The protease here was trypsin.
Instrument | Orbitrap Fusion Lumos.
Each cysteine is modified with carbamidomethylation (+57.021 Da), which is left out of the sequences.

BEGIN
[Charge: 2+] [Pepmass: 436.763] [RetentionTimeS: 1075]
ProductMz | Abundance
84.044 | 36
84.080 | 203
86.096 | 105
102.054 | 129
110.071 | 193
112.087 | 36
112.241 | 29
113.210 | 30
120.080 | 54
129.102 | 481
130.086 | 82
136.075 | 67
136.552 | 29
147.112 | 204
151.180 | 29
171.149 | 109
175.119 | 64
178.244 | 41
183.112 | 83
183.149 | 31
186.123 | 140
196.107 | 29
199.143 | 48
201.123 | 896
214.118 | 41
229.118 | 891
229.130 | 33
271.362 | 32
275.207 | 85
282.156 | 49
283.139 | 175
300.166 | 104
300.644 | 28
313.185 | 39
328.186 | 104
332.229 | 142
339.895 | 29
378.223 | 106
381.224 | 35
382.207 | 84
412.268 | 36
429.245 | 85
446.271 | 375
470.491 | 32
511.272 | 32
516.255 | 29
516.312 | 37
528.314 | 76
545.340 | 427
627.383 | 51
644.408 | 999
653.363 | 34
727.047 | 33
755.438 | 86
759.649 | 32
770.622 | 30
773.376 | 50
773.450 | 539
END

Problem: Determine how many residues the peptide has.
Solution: 8 residues in total.

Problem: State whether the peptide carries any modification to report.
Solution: No.

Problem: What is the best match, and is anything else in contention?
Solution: VEVVNGKK
Reliability: very high, 99%

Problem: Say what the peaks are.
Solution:
y1 147.112
y2 275.207
y3 332.229
y4 446.271
y5 545.340
y6 644.408
y7 773.450
b2 229.118
b3 328.186
y1-H2O 129.102
y1-NH3 130.086
y4-NH3 429.245
y5-NH3 528.314
y6-NH3 627.383
y7-H2O 755.438
y7-H2O++ 378.223
a2 201.123
internal-VV-CO 171.149
internal-GK 186.123
internal-VV 199.143
internal-VN 214.118
internal-NGK 300.166
internal-VVN 313.185
immonium E-H2O 84.044
immonium K-NH3 84.080
immonium E 102.054

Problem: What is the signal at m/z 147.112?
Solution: The peak at m/z 147.112 is the ion y1, which here means the last residue (K), charge 1+.

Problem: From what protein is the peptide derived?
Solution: Metalloendopeptidase PepO (CLI71_04170, A0A0S3UJX5), residues 556 to 563 (other genes whose proteins hold it: 8).

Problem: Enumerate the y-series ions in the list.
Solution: y1, y2, y3, y4, y5, y6 and y7.

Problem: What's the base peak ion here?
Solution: m/z 644.408: y6, the last 6 residues (VVNGKK), charge 1+.